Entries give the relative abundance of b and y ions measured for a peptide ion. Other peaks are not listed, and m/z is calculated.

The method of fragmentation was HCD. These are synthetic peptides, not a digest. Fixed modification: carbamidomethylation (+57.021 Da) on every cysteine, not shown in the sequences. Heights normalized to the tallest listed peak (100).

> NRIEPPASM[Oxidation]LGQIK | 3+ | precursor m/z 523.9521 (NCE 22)
(147.113 m/z, 11) "y1" / (257.143 m/z, 5) "b4++"
(260.197 m/z, 5) "y2" / (271.151 m/z, 2) "b2"
(279.684 m/z, 2) "y5++" / (305.669 m/z, 34) "b5++"
(353.202 m/z, 9) "y6++" / (354.195 m/z, 45) "b6++"
(384.235 m/z, 4) "b3" / (388.255 m/z, 2) "y3"
(389.714 m/z, 32) "b7++" / (396.718 m/z, 46) "y7++"
(433.230 m/z, 18) "b8++" / (445.277 m/z, 50) "y4"
(480.763 m/z, 9) "y9++" / (506.748 m/z, 16) "b9++"
(513.278 m/z, 100) "b4" / (529.289 m/z, 75) "y10++"
(558.361 m/z, 40) "y5" / (563.290 m/z, 11) "b10++"
(591.800 m/z, 4) "b11++" / (610.331 m/z, 39) "b5"
(655.830 m/z, 7) "b12++" / (705.396 m/z, 21) "y6"
(707.383 m/z, 1) "b6" / (712.372 m/z, 7) "b13++"
(778.421 m/z, 38) "b7" / (792.428 m/z, 51) "y7"
(863.466 m/z, 23) "y8" / (865.453 m/z, 10) "b8"
(960.518 m/z, 14) "y9" / (1012.488 m/z, 9) "b9"
(1057.571 m/z, 1) "y10"

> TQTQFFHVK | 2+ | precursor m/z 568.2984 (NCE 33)
(147.113 m/z, 28) "y1" / (230.114 m/z, 88) "b2"
(246.181 m/z, 19) "y2" / (331.161 m/z, 9) "b3"
(383.240 m/z, 47) "y3" / (453.745 m/z, 2) "y7++"
(459.220 m/z, 1) "b4" / (530.309 m/z, 29) "y4"
(606.288 m/z, 2) "b5" / (677.377 m/z, 40) "y5"
(753.357 m/z, 2) "b6" / (805.436 m/z, 24) "y6"
(890.416 m/z, 3) "b7" / (906.483 m/z, 100) "y7"
(989.484 m/z, 1) "b8" / (1034.542 m/z, 2) "y8"

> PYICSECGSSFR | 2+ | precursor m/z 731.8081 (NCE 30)
(175.119 m/z, 10) "y1" / (261.123 m/z, 77) "b2"
(374.207 m/z, 15) "b3" / (409.219 m/z, 3) "y3"
(496.251 m/z, 2) "y4" / (534.238 m/z, 7) "b4"
(545.208 m/z, 7) "y9++" / (553.273 m/z, 11) "y5"
(601.750 m/z, 2) "y10++" / (713.304 m/z, 19) "y6"
(842.346 m/z, 12) "y7" / (929.378 m/z, 43) "y8"
(1089.409 m/z, 100) "y9" / (1202.493 m/z, 69) "y10"
(1365.556 m/z, 20) "y11"

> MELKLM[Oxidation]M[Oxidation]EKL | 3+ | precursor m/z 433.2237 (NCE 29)
(132.102 m/z, 27) "y1" / (260.197 m/z, 22) "y2"
(261.090 m/z, 37) "b2" / (389.239 m/z, 6) "y3"
(462.748 m/z, 61) "y7++" / (519.290 m/z, 100) "y8++"
(536.275 m/z, 13) "y4" / (583.812 m/z, 73) "y9++"
(683.310 m/z, 24) "y5" / (796.394 m/z, 50) "y6"
(924.489 m/z, 16) "y7"

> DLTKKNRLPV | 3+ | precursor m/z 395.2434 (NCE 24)
(118.086 m/z, 1) "y1" / (215.139 m/z, 6) "y2"
(229.118 m/z, 6) "b2" / (293.682 m/z, 1) "b5++"
(328.223 m/z, 1) "y3" / (330.166 m/z, 1) "b3"
(363.735 m/z, 2) "y6++" / (427.782 m/z, 7) "y7++"
(478.306 m/z, 100) "y8++" / (484.324 m/z, 1) "y4"
(485.296 m/z, 5) "b8++" / (533.822 m/z, 2) "b9++"
(534.848 m/z, 8) "y9++" / (586.356 m/z, 1) "b5"
(598.367 m/z, 4) "y5" / (726.462 m/z, 7) "y6"
(854.557 m/z, 1) "y7"

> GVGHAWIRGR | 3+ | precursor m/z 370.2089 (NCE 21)
(157.097 m/z, 5) "b2" / (175.119 m/z, 1) "y1"
(214.119 m/z, 1) "b3" / (251.166 m/z, 1) "y4++"
(344.206 m/z, 2) "y5++" / (379.725 m/z, 11) "y6++"
(422.215 m/z, 1) "b5" / (448.254 m/z, 9) "y7++"
(467.754 m/z, 1) "b9++" / (476.765 m/z, 100) "y8++"
(526.299 m/z, 1) "y9++" / (687.405 m/z, 1) "y5"
(758.442 m/z, 1) "y6"

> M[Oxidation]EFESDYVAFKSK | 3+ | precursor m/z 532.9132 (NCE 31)
(147.113 m/z, 23) "y1" / (234.145 m/z, 11) "y2"
(277.085 m/z, 14) "b2" / (290.676 m/z, 14) "y5++"
(340.211 m/z, 7) "y6++" / (362.240 m/z, 12) "y3"
(421.742 m/z, 9) "y7++" / (424.154 m/z, 9) "b3"
(479.256 m/z, 5) "y8++" / (509.308 m/z, 30) "y4"
(522.772 m/z, 11) "y9++" / (580.345 m/z, 100) "y5"
(587.293 m/z, 8) "y10++" / (660.827 m/z, 15) "y11++"
(679.414 m/z, 27) "y6" / (755.255 m/z, 26) "b6"
(918.319 m/z, 9) "b7" / (1044.536 m/z, 7) "y9"

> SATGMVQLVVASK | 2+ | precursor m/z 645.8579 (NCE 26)
(147.113 m/z, 9) "y1" / (159.076 m/z, 29) "b2"
(234.145 m/z, 21) "y2" / (260.124 m/z, 18) "b3"
(305.182 m/z, 46) "y3" / (317.146 m/z, 7) "b4"
(404.250 m/z, 45) "y4" / (422.269 m/z, 5) "y8++"
(448.186 m/z, 20) "b5" / (487.789 m/z, 8) "y9++"
(503.319 m/z, 25) "y5" / (516.299 m/z, 2) "y10++"
(547.254 m/z, 9) "b6" / (566.823 m/z, 54) "y11++"
(602.342 m/z, 5) "y12++" / (616.403 m/z, 27) "y6"
(675.313 m/z, 4) "b7" / (744.461 m/z, 89) "y7"
(788.397 m/z, 6) "b8" / (843.530 m/z, 100) "y8"
(887.466 m/z, 7) "b9" / (974.570 m/z, 29) "y9"
(986.534 m/z, 2) "b10" / (1031.592 m/z, 72) "y10"
(1132.639 m/z, 29) "y11"

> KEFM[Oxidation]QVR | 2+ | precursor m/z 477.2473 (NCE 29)
(175.119 m/z, 37) "y1" / (258.145 m/z, 11) "b2"
(274.187 m/z, 8) "y2" / (340.657 m/z, 1) "b5++"
(348.679 m/z, 8) "y5++" / (402.246 m/z, 21) "y3"
(405.213 m/z, 6) "b3" / (549.281 m/z, 16) "y4"
(696.350 m/z, 100) "y5" / (779.376 m/z, 7) "b6"
(825.392 m/z, 98) "y6"